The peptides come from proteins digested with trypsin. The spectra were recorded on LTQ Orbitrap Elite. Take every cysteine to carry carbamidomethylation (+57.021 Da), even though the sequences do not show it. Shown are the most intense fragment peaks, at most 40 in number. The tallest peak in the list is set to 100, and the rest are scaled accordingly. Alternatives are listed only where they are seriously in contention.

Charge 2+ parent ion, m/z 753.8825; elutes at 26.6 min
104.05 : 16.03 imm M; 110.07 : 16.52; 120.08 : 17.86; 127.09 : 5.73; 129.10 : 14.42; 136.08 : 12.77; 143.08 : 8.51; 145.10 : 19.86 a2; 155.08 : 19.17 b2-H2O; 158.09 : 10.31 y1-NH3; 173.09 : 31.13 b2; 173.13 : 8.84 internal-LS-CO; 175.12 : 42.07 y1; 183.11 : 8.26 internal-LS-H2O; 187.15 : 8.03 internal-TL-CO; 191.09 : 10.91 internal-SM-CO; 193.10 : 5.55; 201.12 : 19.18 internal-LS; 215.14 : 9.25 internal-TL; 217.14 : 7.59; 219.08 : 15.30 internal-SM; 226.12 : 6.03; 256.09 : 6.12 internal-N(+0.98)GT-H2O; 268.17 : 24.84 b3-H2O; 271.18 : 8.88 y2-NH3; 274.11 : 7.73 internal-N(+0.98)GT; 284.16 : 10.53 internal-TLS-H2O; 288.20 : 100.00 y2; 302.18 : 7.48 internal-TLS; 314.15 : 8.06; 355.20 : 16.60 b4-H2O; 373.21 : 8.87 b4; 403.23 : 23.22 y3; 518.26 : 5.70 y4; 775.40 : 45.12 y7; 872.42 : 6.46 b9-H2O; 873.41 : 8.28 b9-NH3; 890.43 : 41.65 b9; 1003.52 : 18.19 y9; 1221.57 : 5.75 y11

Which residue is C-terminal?
Arginine (R)

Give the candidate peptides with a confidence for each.
ATLSMLN(+0.98)GTVDDLR, probability 0.99